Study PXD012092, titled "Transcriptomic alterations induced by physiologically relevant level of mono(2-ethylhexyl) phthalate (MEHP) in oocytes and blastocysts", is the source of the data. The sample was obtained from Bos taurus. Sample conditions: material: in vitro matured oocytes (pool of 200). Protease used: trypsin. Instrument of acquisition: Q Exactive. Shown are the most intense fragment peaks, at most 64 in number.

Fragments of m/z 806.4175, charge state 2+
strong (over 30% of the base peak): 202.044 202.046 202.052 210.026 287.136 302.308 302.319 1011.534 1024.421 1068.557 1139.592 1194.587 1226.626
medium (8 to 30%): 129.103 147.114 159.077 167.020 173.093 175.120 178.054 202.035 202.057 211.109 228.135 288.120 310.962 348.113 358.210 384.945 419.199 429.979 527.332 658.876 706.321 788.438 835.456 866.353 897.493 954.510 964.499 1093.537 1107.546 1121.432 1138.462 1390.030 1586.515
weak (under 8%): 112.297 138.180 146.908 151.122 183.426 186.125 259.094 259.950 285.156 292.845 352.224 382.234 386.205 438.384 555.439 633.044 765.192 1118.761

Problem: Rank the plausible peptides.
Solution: TANVSAGGGGAQNPGVVR
Conf.: very strong

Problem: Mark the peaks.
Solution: 173.093 = b2+ | 175.120 = y1+ | 285.156 = internal ANV | 287.136 = b3+ | 358.210 = a4+ | 386.205 = b4+ | 527.332 = y5+ | 897.493 = y9+ | 954.510 = y10+ | 1011.534 = y11+ | 1068.557 = y12+ | 1139.592 = y13+ | 1226.626 = y14+

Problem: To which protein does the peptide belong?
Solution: Protein NEDD1 (NEDD1, Q3B7M6), residues 325 to 342.

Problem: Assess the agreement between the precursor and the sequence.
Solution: The calculated value is m/z 806.4135, and the resulting error is +4.9 ppm.

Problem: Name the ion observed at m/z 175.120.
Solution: Peak at m/z 175.120, assigned y1+: the last residue (R), charge 1+.

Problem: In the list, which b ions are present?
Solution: b2, b3 and b4.